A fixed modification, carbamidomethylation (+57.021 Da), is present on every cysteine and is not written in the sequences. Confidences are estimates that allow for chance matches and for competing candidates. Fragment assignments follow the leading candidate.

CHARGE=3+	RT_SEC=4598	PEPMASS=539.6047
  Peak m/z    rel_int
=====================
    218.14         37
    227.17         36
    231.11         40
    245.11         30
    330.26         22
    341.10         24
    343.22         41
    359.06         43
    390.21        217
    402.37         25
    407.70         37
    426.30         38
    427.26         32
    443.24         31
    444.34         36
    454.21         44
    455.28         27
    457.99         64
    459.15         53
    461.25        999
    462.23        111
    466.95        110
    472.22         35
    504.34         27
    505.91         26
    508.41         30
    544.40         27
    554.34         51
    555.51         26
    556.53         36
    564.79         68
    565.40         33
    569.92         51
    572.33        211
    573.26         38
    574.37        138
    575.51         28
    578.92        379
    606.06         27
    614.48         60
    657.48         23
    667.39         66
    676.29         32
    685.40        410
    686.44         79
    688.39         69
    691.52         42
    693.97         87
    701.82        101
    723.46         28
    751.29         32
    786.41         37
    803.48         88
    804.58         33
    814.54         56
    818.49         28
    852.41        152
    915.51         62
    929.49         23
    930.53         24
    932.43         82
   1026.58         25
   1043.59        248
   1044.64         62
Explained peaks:
  218.14 y2 +AK
  390.21 y4 +GD
  461.25 y5 +A
  574.37 y6 +I
  688.39 y7 +N
  803.48 y8 +D
  402.37 y8++
  932.43 y9 +E
  466.95 y9++
  693.97 y13++
  231.11 b2 +TE
  330.26 b3 +V
  572.33 b5 +EL
  685.40 b6 +I
  814.54 b7 +E
  407.70 b7++
  929.49 b8 +D
  1043.59 b9 +N
  578.92 b10++ +I
  443.24 y5-H2O
  554.34 b5-H2O
  667.39 b6-H2O
  462.23 y5 isotope
  573.26 b5 isotope
  575.51 y6 isotope
  686.44 b6 isotope
  804.58 y8 isotope
  1044.64 b9 isotope
First choice: TEVELIEDNIAGDAK 0.99
Calculated mass: 1615.7941 Da
Backbone bonds with an ion: 10 of 14
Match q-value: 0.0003
Residues the ladder does not order: T1-E2, E4-L5, G12-D13, A14-K15

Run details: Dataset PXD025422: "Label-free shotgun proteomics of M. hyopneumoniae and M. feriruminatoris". The study's record names Mesomycoplasma hyopneumoniae 232 and Mycoplasma feriruminatoris. Sample details: strain: 232; material: cells; medium: Hayflick medium without glucose with 0.5% sodium pyruvate; time: 48 h growth. Proteolytic enzyme: trypsin. How were the spectra acquired? On LTQ Orbitrap Velos, using CID. Fragment tolerance: 0.5 m/z.